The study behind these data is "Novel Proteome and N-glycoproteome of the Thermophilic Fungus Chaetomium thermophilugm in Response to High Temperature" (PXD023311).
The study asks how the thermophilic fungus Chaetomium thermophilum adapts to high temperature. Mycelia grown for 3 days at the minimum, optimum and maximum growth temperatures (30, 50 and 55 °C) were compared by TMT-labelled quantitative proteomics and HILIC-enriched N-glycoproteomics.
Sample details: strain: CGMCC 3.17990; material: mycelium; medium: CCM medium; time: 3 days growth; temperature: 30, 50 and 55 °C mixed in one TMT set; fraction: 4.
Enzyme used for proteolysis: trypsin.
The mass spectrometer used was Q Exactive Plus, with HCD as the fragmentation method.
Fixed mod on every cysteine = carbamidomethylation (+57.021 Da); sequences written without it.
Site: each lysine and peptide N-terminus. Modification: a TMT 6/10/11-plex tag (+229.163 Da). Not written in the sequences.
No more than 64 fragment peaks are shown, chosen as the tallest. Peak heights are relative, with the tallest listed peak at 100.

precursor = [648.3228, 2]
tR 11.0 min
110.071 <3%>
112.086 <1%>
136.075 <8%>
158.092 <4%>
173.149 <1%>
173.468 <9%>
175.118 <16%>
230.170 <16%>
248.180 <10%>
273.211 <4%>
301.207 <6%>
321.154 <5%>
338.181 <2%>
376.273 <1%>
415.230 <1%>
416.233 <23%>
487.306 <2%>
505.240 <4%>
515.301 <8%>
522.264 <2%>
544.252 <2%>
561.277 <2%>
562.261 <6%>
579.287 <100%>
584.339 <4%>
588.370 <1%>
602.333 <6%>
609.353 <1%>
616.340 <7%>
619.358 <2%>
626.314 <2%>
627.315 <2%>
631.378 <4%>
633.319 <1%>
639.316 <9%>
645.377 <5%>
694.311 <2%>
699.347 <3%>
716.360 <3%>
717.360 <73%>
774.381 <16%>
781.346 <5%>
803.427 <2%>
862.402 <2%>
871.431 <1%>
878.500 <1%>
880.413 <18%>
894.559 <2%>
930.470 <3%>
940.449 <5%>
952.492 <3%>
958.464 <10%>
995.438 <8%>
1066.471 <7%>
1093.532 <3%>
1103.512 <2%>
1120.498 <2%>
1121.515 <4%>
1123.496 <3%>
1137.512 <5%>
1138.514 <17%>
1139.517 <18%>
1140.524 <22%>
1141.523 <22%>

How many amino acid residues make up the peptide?
Residues: 10.

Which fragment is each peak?
- 175.12: y1
- 338.18: y2
- 522.26: y4
- 579.29: y5
- 694.31: y6
- 781.35: y7
- 880.41: y8
- 995.44: y9
- 301.21: b1
- 416.23: b2
- 515.30: b3
- 602.33: b4
- 717.36: b5
- 774.38: b6
- 871.43: b7
- 958.46: b8
- 158.09: y1-NH3
- 321.15: y2-NH3
- 505.24: y4-NH3
- 561.28: y5-H2O
- 562.26: y5-NH3
- 862.40: y8-H2O
- 699.35: b5-H2O
- 940.45: b8-H2O
- 1103.51: b9-H2O
- 273.21: a1
- 487.31: a3
- 930.47: a8
- 639.32: prec-H2O 2+
- 112.09: immonium R-NH3
- 136.08: immonium Y
- 230.17: whole tag

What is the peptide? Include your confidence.
ADVSDGPSYR, high

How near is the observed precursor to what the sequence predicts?
-3.5 ppm, based on a calculated m/z of 648.3251.